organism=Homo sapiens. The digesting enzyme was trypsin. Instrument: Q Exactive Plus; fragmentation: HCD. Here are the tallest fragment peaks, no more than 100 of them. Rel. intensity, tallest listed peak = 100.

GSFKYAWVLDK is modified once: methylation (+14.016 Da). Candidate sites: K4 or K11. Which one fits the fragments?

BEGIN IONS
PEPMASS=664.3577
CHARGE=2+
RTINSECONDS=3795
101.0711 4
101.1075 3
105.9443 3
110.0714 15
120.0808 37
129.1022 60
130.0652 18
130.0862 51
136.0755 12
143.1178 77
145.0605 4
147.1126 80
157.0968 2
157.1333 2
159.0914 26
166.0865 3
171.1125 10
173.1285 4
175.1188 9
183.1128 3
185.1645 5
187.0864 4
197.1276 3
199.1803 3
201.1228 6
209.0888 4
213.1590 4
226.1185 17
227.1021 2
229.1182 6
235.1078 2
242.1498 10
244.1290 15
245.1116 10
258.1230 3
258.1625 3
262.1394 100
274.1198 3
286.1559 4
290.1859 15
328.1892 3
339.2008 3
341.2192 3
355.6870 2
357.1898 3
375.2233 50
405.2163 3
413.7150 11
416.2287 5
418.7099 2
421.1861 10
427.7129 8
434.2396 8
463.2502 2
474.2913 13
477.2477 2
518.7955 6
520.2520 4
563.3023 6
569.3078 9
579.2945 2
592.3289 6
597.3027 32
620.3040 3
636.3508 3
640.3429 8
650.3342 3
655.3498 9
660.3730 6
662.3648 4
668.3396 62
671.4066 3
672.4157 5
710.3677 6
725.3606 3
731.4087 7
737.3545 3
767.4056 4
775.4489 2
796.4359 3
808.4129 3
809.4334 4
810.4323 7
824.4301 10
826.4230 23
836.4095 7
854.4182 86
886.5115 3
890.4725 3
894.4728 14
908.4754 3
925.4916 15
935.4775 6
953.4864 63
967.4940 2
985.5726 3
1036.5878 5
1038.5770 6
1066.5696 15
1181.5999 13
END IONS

The site that agrees with y(1) at 147.1126, y(2) at 262.1394 and b(7) at 854.4182 is K4 and not K11. Localized to K4: GSFK(me)YAWVLDK.

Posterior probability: 0.90
Marked peaks: 101.1075 [imm K], 120.0808 [imm F], 129.1022 [y(1)-H2O], 130.0862 [y(1)-NH3], 136.0755 [imm Y], 145.0605 [b(2)], 147.1126 [y(1)], 159.0914 [imm W], 185.1645 [internal VL-CO], 201.1228 [internal LD-CO], 213.1590 [internal VL], 229.1182 [internal LD], 235.1078 [internal SF], 244.1290 [y(2)-H2O], 245.1116 [y(2)-NH3], 258.1230 [internal AW], 262.1394 [y(2)], 274.1198 [b(3)-H2O], 286.1559 [internal WV], 290.1859 [internal FK(me)], 328.1892 [internal VLD], 357.1898 [internal AWV], 375.2233 [y(3)], 416.2287 [b(4)-H2O], 418.7099 [b(7)-H2O 2+], 421.1861 [internal YAW], 427.7129 [b(7) 2+], 434.2396 [b(4)], 474.2913 [y(4)], 477.2477 [b(8) 2+], 518.7955 [y(8) 2+], 520.2520 [internal YAWV], 569.3078 [a(5)], 579.2945 [b(5)-H2O], 592.3289 [y(9) 2+], 597.3027 [b(5)], 640.3429 [a(6)], 650.3342 [b(6)-H2O], 655.3498 [p-H2O 2+], 660.3730 [y(5)], 668.3396 [b(6)], 731.4087 [y(6)], 826.4230 [a(7)], 836.4095 [b(7)-H2O], 854.4182 [b(7)], 894.4728 [y(7)], 925.4916 [a(8)], 935.4775 [b(8)-H2O], 953.4864 [b(8)], 1036.5878 [y(8)], 1038.5770 [a(9)], 1066.5696 [b(9)], 1181.5999 [b(10)]